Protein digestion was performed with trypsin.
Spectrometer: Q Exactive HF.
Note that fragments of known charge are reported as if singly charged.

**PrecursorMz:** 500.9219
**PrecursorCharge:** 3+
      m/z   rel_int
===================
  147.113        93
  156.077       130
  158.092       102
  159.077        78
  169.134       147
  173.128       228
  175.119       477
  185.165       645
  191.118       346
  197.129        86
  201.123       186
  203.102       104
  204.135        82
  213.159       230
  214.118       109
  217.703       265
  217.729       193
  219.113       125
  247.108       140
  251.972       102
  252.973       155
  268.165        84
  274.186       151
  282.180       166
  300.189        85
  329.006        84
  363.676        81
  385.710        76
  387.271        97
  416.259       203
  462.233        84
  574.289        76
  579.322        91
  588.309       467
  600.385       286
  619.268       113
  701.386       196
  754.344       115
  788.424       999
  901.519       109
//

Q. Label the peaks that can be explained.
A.
mz,ion
175.119,y1
274.186,y2
387.271,y3
600.385,y5
219.113,b2
462.233,b4
754.344,b6
158.092,y1-NH3
191.118,a2

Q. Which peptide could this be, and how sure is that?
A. AFKDEYM[+15.9949]VNLVR [near certain, 99%]

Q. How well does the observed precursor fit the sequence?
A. The m/z calculates to 500.9220, so the error is -0.3 ppm.

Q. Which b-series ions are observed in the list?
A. b2, b4 and b6.